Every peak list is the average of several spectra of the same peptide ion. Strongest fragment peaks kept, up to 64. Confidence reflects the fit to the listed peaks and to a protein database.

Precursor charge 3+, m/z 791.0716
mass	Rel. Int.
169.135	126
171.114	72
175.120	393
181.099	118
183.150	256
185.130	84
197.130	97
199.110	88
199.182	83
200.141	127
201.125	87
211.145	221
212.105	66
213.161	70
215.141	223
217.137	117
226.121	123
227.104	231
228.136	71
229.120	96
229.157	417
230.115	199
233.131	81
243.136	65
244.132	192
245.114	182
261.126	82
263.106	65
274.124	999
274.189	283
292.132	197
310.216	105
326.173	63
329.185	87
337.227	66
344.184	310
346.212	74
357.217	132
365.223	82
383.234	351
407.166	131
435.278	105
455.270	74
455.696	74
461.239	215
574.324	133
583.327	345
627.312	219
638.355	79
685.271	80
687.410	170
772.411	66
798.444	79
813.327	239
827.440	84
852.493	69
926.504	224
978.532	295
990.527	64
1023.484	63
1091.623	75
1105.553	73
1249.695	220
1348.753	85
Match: YQDFMQPLVGTLYQLIDQAK
Match probability: 0.99
Mods: none
Share of listed intensity explained: 34%
Bonds covered: 12 of 19
Source protein: DNA topoisomerase 3 (topB, P14294)
Taxon: Escherichia coli
Order not fixed by the main ion series: Y1-Q2, F4-M5, P7-L8, G10-T11, Y13-Q14, Q18-K20
Peak identities: 274.12 is b2-H2O, 978.53 is y8, 813.33 is b6, 1249.70 is y11, 461.24 is y4, 292.13 is b2, 687.41 is y6, 574.32 is y5, 407.17 is b3, 200.14 is y2-H2O, 310.22 is internal PLV, 329.19 is y3-NH3, 201.13 is y2-NH3, 1348.75 is y12, 685.27 is b5, 798.44 is y7-NH3, 1091.62 is y9, 346.21 is y3, 1023.48 is b8

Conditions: Source species: Escherichia coli. Precursor fragmentation: HCD.